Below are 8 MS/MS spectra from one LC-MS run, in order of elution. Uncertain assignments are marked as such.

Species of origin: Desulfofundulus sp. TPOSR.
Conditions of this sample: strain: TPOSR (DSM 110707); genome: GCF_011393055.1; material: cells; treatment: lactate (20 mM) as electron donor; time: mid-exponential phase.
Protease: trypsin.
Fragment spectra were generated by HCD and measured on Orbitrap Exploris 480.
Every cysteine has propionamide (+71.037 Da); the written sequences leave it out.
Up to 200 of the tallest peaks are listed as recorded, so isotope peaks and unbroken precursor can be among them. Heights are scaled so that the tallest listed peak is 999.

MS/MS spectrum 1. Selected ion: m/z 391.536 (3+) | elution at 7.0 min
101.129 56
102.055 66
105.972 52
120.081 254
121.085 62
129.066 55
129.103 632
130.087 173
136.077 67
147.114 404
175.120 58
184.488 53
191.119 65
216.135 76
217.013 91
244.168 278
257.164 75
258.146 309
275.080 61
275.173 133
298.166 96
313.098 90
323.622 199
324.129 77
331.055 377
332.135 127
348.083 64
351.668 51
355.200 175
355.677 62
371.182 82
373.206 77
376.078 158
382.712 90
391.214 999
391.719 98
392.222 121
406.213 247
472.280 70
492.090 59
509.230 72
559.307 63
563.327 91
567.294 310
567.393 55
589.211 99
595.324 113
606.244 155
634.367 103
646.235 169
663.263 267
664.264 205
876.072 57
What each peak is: y1-H2O at 129.10, y1 at 147.11, y2 at 244.17, b2-H2O++ at 120.08, y3-H2O at 355.20, y1-NH3 at 130.09, y3 at 373.21, b2 at 257.16, y4 at 472.28, E immonium at 102.06, y5 at 559.31
Candidate peptides:
1) QKENNSVEPK - very strong
PTMs: none
Formula: C48H81N15O19
Explained intensity: 28%
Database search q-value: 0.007
Stretches of unproven order: Q1-K2, E3-N5

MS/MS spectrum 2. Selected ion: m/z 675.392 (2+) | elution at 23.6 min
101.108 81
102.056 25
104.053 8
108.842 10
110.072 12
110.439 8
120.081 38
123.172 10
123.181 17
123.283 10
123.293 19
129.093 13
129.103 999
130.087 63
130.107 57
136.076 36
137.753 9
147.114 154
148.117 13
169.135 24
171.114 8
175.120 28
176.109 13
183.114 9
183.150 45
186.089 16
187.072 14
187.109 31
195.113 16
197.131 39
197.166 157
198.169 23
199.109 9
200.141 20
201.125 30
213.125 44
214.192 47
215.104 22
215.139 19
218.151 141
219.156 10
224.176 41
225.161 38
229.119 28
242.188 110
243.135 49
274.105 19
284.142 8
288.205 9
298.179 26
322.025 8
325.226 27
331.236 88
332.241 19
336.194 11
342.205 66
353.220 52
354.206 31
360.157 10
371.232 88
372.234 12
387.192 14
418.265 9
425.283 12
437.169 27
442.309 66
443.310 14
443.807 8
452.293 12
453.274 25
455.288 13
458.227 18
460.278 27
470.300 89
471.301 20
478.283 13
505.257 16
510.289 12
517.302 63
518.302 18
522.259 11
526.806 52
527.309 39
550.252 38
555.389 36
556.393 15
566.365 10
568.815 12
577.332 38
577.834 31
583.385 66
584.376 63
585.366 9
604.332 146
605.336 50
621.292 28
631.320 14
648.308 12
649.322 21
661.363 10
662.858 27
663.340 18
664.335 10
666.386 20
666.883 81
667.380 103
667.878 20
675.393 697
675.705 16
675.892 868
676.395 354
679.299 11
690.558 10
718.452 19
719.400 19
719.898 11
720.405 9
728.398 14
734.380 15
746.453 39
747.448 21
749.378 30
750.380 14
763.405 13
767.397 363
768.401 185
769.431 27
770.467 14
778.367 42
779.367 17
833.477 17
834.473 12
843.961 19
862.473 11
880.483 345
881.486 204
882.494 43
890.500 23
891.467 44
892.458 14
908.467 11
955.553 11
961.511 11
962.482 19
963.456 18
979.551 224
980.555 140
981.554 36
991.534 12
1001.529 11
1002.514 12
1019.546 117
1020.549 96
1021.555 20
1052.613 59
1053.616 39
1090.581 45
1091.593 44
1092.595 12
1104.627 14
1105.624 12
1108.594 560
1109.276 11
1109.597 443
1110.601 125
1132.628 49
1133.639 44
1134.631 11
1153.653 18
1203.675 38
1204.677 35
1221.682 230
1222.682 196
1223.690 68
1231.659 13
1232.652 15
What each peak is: y1-H2O at 129.10, precursor++ isotope at 675.89, precursor++ at 675.39, y10 at 1108.59, y10 isotope at 1109.60, y7 at 767.40, precursor++ 2nd isotope at 676.40, y8 at 880.48, y11 at 1221.68, y9 at 979.55, y8 isotope at 881.49, y11 isotope at 1222.68, y7 isotope at 768.40, y1 at 147.11, y6 at 604.33, y2 at 218.15, y9 isotope at 980.56, y10 2nd isotope at 1110.60, b9 at 1019.55, b2 at 242.19, precursor-NH3++ isotope at 667.38, b9 isotope at 1020.55, b4 at 470.30, b3 at 371.23, y3 at 331.24, a1 at 101.11, precursor-NH3++ at 666.88, y11 2nd isotope at 1223.69, IEV internal at 342.21, b5 at 583.39, y5 at 517.30, y1-NH3 at 130.09, y1-H2O isotope at 130.11, b3-H2O at 353.22, y6 isotope at 605.34, b10 at 1132.63, IE internal at 243.14, a2 at 214.19, y10-H2O at 1090.58, y10-H2O isotope at 1091.59, b10 isotope at 1133.64, y8 2nd isotope at 882.49, b2-H2O at 224.18, b6 at 746.45, b11 at 1203.68, b2-NH3 at 225.16, Y immonium at 136.08, y9 2nd isotope at 981.55, a5 at 555.39, b11 isotope at 1204.68, b3-NH3 at 354.21, y7-H2O at 749.38, y2-NH3 at 201.13, EV internal at 229.12, y4 at 460.28, YSGE internal at 437.17, E immonium at 102.06, b4-NH3 at 453.27, b8 at 890.50, b4 isotope at 471.30, precursor-NH3++ 2nd isotope at 667.88, b9 2nd isotope at 1021.56, y2-H2O at 200.14, precursor-H2O++ at 666.39, IE-CO internal at 215.14, SGE internal at 274.11, y3 isotope at 332.24, a6 at 718.45, y5 isotope at 518.30, b7 at 833.48, a5 isotope at 556.39, y7-H2O isotope at 750.38, GE internal at 187.07, SGEL internal at 387.19, y1 isotope at 148.12, IEVI internal at 455.29, b3 isotope at 372.23, b9-NH3 at 1002.51, y10-H2O 2nd isotope at 1092.60, b4-H2O at 452.29, b7 isotope at 834.47, b9-H2O at 1001.53, y8-H2O at 862.47, y2 isotope at 219.16
Candidate peptides:
1) KIEVIYSGELAK - very strong
PTMs: none
Formula: C62H104N14O19
Explained intensity: 82%
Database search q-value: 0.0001
Stretches of unproven order: none

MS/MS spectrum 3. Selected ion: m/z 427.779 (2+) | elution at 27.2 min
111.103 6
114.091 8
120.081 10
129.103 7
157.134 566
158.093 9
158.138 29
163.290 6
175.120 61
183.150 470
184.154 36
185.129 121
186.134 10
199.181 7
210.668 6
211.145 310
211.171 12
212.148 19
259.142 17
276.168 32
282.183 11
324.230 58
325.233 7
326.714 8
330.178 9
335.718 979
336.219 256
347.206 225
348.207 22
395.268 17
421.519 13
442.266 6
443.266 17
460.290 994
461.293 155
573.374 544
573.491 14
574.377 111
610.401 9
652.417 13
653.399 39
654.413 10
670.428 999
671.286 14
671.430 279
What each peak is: y6 at 670.43, y4 at 460.29, y6++ at 335.72, a2 at 157.13, y5 at 573.37, IP-CO internal at 183.15, IP internal at 211.15, y6 isotope at 671.43, y6++ isotope at 336.22, y3 at 347.21, y4 isotope at 461.29, b2 at 185.13, y5 isotope at 574.38, y1 at 175.12, IPL internal at 324.23, y6-NH3 at 653.40, IP-CO internal isotope at 184.15, y2 at 276.17, a2 isotope at 158.14, y3 isotope at 348.21, IP internal isotope at 212.15, y4-NH3 at 443.27, b4 at 395.27, y2-NH3 at 259.14, y6-H2O at 652.42, b3 at 282.18, b2 isotope at 186.13, y3-NH3 at 330.18, y1-NH3 at 158.09, y6-H2O++ at 326.71, IPL internal isotope at 325.23
Candidate peptides:
1) AIPLLATR - very strong
PTMs: none
Formula: C39H71N11O10
Explained intensity: 98%
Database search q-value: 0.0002
Stretches of unproven order: A1-I2

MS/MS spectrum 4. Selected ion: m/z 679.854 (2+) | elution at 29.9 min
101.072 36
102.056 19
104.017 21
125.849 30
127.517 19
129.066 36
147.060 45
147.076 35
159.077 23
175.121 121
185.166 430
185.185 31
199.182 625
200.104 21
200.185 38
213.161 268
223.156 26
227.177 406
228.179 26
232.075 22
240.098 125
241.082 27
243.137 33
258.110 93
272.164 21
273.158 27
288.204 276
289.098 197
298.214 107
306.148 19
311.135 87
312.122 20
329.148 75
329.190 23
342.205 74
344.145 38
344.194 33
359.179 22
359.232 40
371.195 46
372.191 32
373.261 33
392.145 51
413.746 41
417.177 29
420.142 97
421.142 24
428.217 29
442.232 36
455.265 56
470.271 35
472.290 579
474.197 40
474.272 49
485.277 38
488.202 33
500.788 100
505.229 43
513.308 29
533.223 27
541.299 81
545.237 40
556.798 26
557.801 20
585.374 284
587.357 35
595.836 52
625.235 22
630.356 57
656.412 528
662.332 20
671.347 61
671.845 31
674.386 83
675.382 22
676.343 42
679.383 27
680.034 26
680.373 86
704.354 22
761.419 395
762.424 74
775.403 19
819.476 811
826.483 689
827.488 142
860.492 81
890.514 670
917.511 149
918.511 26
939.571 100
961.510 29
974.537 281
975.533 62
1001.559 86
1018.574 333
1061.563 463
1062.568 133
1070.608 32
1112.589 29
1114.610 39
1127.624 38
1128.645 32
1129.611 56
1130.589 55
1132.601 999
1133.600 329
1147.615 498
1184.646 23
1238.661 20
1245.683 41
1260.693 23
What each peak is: y8 at 826.48, b3 at 289.10, y8 isotope at 827.49, y1 at 175.12, y9 at 939.57, b4 at 420.14, y5-H2O at 541.30, precursor-NH3++ at 671.35, y6 at 630.36, a4 at 392.15, a1 at 147.06, a5 at 505.23, y8++ at 413.75, y11 at 1127.62, y4-H2O at 470.27, y3 at 373.26, y10 at 1070.61, precursor-NH3++ isotope at 671.85, b5 at 533.22, b4 isotope at 421.14, y12 at 1184.65, b2 at 232.08
Candidate peptides:
1) CGGMLPVAADVVR - strong
PTMs: only the fixed ones
Formula: C57H99N17O17S2
Explained intensity: 15%
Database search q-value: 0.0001
Stretches of unproven order: P6-V7, A8-D10
Likely also present: IIASGGVSSLADLR (2+, m/z 679.89): b2 at 227.18, y2 at 288.20, b3 at 298.21, y4 at 474.27, y5 at 587.36, y6 at 674.39, y7 at 761.42, y8 at 860.49, y9 at 917.51, y10 at 974.54, y11 at 1061.56, y12 at 1132.60, y13 at 1245.68

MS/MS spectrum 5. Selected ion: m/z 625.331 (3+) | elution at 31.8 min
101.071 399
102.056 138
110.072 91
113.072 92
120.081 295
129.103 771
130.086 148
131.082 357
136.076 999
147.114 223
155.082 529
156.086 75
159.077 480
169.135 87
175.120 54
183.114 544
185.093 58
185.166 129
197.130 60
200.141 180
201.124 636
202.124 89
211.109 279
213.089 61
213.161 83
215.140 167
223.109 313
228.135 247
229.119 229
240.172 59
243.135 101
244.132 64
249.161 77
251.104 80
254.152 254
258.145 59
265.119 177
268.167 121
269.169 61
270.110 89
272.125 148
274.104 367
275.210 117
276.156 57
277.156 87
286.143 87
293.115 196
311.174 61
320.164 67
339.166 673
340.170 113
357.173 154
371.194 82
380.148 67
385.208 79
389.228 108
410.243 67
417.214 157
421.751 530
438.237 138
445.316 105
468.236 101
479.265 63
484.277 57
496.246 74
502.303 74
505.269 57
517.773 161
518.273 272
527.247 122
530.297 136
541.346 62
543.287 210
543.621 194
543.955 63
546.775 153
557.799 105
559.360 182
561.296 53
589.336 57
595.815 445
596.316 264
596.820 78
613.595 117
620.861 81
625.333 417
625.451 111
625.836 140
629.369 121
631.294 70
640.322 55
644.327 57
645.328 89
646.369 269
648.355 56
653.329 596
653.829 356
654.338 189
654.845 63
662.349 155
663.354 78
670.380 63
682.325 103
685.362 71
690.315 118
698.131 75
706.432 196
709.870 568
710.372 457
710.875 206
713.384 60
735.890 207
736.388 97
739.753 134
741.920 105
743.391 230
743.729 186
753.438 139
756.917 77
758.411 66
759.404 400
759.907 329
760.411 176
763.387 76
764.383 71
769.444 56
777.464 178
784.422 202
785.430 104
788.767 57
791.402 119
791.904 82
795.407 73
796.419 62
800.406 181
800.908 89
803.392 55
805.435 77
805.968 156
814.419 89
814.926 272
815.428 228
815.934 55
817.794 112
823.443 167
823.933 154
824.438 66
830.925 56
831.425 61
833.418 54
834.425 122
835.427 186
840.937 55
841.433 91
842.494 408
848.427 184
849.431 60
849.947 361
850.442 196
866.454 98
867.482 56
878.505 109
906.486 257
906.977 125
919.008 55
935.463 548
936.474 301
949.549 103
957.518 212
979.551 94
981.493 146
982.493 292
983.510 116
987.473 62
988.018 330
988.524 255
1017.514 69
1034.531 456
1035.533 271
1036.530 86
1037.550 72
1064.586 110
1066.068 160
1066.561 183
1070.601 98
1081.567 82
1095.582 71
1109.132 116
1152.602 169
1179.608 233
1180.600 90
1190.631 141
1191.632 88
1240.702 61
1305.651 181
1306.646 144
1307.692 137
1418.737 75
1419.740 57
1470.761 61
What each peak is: y1-H2O at 129.10, b3-H2O at 339.17, a2 at 201.12, y11++ at 653.33, y12++ at 709.87, y7 at 935.46, y12++ isotope at 710.37, y8 at 1034.53, y10++ at 595.82, precursor+++ at 625.33, y13++ at 759.40, Q immonium at 101.07, y11++ isotope at 653.83, y13++ isotope at 759.91, y7 isotope at 936.47, b2-H2O at 211.11, y14-NH3++ at 814.93, y8 isotope at 1035.53, y10++ isotope at 596.32, b2 at 229.12, y14-NH3++ isotope at 815.43, y1 at 147.11, y4-H2O at 543.29, y12++ 2nd isotope at 710.88, y6 at 848.43, y11 at 1305.65, y13++ 2nd isotope at 760.41, y14++ at 823.44, y8++ at 517.77, y5 at 662.35, y1-NH3 at 130.09, DGV internal at 272.13, y11 isotope at 1306.65, y10 at 1190.63, b4-H2O at 438.24, a1 at 102.06, b14-NH3++ at 791.40, b3-H2O isotope at 340.17, y7++ at 468.24, y5-NH3 at 645.33, y10 isotope at 1191.63, IDG internal at 286.14, y8 2nd isotope at 1036.53, b14-NH3++ isotope at 791.90, DGVV internal at 371.19, VIDG internal at 385.21, y10++ 2nd isotope at 596.82, y5 isotope at 663.35, y12 at 1418.74, y8-NH3 at 1017.51, y6 isotope at 849.43, y2-H2O at 258.15, y2 at 276.16, y12 isotope at 1419.74, y14-NH3++ 2nd isotope at 815.93, y4 at 561.30
Candidate peptides:
1) EVQVIDGVVSWTREEK - very strong
PTMs: none
Formula: C82H132N22O28
Explained intensity: 39%
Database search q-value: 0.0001
Stretches of unproven order: E1-V2, G7-V8, R13-E14

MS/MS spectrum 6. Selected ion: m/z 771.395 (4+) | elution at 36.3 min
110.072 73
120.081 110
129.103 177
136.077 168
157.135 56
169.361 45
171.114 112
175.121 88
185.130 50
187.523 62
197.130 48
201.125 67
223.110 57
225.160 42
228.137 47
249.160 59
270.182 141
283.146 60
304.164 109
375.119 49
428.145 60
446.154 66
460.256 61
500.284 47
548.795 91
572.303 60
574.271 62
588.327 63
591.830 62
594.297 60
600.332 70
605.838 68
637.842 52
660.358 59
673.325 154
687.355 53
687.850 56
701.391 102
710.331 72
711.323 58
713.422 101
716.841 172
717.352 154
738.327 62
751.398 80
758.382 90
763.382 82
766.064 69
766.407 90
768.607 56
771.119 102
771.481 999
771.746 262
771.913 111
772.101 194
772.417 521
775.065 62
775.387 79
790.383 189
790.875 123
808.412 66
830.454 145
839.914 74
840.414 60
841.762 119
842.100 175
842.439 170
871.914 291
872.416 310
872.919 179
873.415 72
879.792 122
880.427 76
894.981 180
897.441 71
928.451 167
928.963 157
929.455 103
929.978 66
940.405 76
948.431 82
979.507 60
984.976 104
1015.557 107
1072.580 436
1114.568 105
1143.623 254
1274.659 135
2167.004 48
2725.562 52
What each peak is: y15++ isotope at 872.42, y15++ at 871.91, y14++ at 790.38, y15++ 2nd isotope at 872.92, y13++ at 716.84, Y immonium at 136.08, y16++ at 928.45, y12++ at 673.33, F immonium at 120.08, b11 at 1114.57, y17++ at 984.98, b7 at 713.42, b11-H2O++ at 548.80, y1 at 175.12, y6 at 751.40, y7-H2O at 880.43, y15-CH4SO++ at 839.91, y15++ 3rd isotope at 873.42, b6 at 600.33, y10++ at 594.30, y15-CH4SO++ isotope at 840.41
Candidate peptides:
1) KAASELINEGTLIYFSTGSTTM(ox)YGLKDR - strong
PTMs: oxidation on M22
Formula: C135H216N34O46S
Explained intensity: 26%
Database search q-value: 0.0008
Stretches of unproven order: K1-L6, N8-T11, T17-G18, S19-M22, Y23-D27

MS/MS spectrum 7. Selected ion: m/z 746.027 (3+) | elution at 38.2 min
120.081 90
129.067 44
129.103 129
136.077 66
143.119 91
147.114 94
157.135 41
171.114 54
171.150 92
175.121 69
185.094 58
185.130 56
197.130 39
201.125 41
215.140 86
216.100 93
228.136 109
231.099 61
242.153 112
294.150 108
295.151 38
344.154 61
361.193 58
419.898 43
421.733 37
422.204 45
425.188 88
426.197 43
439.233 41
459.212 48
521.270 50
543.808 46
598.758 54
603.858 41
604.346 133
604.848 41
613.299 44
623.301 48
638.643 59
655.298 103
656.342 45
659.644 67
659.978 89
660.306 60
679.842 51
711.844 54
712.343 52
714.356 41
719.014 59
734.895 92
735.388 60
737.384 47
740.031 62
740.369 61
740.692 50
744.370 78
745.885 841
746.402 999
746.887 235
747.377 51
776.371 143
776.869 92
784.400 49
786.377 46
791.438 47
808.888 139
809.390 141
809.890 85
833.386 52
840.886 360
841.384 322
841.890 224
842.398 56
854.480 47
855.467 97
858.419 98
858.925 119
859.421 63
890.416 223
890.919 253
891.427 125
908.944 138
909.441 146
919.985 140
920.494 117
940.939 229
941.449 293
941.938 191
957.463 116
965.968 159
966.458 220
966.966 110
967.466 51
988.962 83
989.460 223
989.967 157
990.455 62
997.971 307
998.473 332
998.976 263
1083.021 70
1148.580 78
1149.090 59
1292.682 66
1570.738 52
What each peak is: y13++ at 840.89, y16++ isotope at 998.47, y13++ isotope at 841.38, y16++ at 997.97, y15++ isotope at 941.45, y16++ 2nd isotope at 998.98, y14++ isotope at 890.92, y15++ at 940.94, y13++ 2nd isotope at 841.89, y14++ at 890.42, y16-NH3++ at 989.46, y16-CH4SO++ at 965.97, y16-NH3++ isotope at 989.97, y15-CH4SO++ isotope at 909.44, y12++ at 776.37, y13-CH4SO++ isotope at 809.39, y13-CH4SO++ at 808.89, y15-CH4SO++ at 908.94, y1-H2O at 129.10, y14++ 2nd isotope at 891.43, y14-CH4SO++ isotope at 858.93, b3 at 242.15, y2 at 294.15, y10++ at 655.30, y14-CH4SO++ at 858.42, y1 at 147.11, y12++ isotope at 776.87, y3 at 425.19, y13-CH4SO++ 2nd isotope at 809.89, y16-H2O++ at 988.96, y12-CH4SO++ at 744.37, y18++ at 1083.02, y14-CH4SO++ 2nd isotope at 859.42, precursor-H2O+++ at 740.03, precursor-H2O+++ isotope at 740.37, y3-CH4SO at 361.19, y13++ 3rd isotope at 842.40, y9++ at 598.76, y11++ at 711.84, y11++ isotope at 712.34, y11-CH4SO++ at 679.84, b14++ at 784.40, y10-CH4SO++ at 623.30, TVEE internal at 459.21, b2 at 129.07, b5-H2O at 439.23, y2 isotope at 295.15
Candidate peptides:
1) AGINTVEELIQRNEEDMM(ox)K - strong
2) AGINTVEELIQRNEEDM(ox)MK - very weak
Same sequence; the site is what is uncertain.
PTMs: oxidation on M18
Formula: C91H154N26O35S2
Explained intensity: 51%
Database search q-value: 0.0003
Stretches of unproven order: Q11-E14, E15-D16

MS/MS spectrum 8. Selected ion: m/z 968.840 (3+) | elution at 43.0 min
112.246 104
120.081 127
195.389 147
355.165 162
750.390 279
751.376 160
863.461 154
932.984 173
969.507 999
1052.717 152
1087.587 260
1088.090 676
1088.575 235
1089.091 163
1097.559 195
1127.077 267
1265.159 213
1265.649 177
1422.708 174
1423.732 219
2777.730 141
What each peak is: y6 at 750.39, y19-H2O++ at 1088.58, y9 at 1097.56, y12 at 1422.71, y16++ at 932.98, b4 at 355.17, y7 at 863.46
Candidate peptides:
1) GEAPEKVVETSIELPVEAYIPDTYVR - weak